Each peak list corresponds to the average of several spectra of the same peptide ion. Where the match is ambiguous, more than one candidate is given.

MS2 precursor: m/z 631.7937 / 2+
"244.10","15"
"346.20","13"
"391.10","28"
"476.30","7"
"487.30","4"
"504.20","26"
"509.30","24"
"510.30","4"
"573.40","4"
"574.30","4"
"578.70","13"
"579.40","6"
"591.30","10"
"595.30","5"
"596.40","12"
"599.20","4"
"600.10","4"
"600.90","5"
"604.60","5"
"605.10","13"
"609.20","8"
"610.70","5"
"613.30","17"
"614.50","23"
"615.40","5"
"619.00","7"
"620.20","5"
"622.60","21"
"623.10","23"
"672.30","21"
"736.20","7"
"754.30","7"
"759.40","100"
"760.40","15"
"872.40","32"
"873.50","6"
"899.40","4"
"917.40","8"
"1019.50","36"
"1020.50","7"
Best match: DQFISYYGNR
Estimated confidence: very high
Not ruled out: none
Monoisotopic mass: 1261.5728 Da | Matched intensity: 71% | Bond coverage: 6 of 9 | From protein: Eukaryotic translation initiation factor 3 subunit B (SPAC25G10.08, Q10425) | Residues: 164-173 | Protein's organism: Schizosaccharomyces pombe | Stretches of unproven order: D1-Q2, G8-R10
Labelled peaks: b2 244.10 | y3 346.20 | b3 391.10 | a4 476.30 | b4-NH3 487.30 | b4 504.20 | y4 509.30 | b5-H2O 573.40 | b5 591.30 | precursor-H2O²⁺ 623.10 | y5 672.30 | b6-H2O 736.20 | b6 754.30 | y6 759.40 | y6 iso1 760.40 | y7 872.40 | y7 iso1 873.50 | b7-H2O 899.40 | b7 917.40 | y8 1019.50 | y8 iso1 1020.50

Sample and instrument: The sample analysed here came from Schizosaccharomyces pombe. Ion dissociation was performed by CID. MS2 resolution: low (0.5 m/z tolerance).